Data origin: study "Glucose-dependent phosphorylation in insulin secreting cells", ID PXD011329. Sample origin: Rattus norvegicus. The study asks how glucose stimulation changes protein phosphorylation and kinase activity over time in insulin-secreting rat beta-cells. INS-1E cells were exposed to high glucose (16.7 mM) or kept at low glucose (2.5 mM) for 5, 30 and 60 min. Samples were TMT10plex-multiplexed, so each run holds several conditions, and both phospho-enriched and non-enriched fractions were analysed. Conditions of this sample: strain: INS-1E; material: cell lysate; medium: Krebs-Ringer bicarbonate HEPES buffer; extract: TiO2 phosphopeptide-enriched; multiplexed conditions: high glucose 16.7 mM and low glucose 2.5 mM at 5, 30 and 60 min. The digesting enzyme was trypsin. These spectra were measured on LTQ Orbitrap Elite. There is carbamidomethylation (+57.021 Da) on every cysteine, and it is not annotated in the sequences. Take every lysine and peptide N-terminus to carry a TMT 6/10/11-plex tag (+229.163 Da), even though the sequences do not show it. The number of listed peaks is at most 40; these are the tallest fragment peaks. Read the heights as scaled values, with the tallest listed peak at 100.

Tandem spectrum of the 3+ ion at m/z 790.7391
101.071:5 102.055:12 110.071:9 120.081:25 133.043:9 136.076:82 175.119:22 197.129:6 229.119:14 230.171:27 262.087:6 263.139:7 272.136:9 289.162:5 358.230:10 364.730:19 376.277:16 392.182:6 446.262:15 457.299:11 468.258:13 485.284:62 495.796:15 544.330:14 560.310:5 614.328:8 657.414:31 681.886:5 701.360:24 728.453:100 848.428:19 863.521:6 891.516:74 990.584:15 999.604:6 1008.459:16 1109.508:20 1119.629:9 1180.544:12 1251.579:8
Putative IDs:
1. QVSLAYVEAATCFSEPVNR (prob. 99%)
Mods: only the fixed ones; Monoisotopic mass: 2369.1888 Da; Precursor mass error: +2.8 ppm; Share of listed intensity explained: 88%; Cleavages seen: 17 of 18; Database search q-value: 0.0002; Organism: Rattus norvegicus; Order taken from the database: P16-V17
Peaks accounted for: 175.119: y1 | 289.162: y2 | 485.284: y4 | 614.328: y5 | 701.360: y6 | 848.428: y7 | 1008.459: y8 | 1109.508: y9 | 1180.544: y10 | 1251.579: y11 | 358.230: b1 | 457.299: b2 | 544.330: b3 | 657.414: b4 | 728.453: b5 | 891.516: b6 | 990.584: b7 | 1119.629: b8 | 272.136: y2-NH3 | 468.258: y4-NH3 | 863.521: a6 | 197.129: int. PV | 229.119: int. VE | 262.087: int. TC | 263.139: int. YV | 392.182: int. YVE | 101.071: imm(Q) | 102.055: imm(E) | 120.081: imm(F) | 133.043: imm(C(cam)) | 136.076: imm(Y) | 230.171: whole tag